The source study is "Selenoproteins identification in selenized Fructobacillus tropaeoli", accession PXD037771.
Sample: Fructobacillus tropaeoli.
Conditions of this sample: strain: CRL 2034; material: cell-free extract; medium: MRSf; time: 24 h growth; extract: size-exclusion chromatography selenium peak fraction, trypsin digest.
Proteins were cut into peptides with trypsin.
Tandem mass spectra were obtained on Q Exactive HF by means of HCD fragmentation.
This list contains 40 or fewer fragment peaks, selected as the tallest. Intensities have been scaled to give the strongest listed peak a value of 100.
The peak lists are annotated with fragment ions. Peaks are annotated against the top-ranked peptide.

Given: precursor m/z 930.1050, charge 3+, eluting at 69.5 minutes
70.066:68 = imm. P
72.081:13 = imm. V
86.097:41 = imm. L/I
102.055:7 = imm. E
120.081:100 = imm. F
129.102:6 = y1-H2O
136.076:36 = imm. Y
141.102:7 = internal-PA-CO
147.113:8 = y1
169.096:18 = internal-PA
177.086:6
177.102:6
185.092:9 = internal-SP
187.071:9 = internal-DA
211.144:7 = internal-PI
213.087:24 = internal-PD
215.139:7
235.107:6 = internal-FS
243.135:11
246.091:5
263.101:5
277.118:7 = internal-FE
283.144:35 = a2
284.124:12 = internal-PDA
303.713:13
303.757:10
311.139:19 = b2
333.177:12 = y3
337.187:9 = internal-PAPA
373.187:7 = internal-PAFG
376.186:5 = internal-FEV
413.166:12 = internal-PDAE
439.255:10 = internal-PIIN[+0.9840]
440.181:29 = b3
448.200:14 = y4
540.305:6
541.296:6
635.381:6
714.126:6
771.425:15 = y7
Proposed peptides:
1) YFEVEPAPAFGFSPDAEYPIIN[+0.9840]GEK 85%
PTMs: deamidation on N22
Molecular formula: C132H182N26O41
Monoisotopic mass: 2787.2956 Da
Error: -0.9 ppm
Backbone bonds with an ion: 6 of 24
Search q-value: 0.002
Order taken from the database: Y1-F2, V4-Y18, P19-I21, G23-E24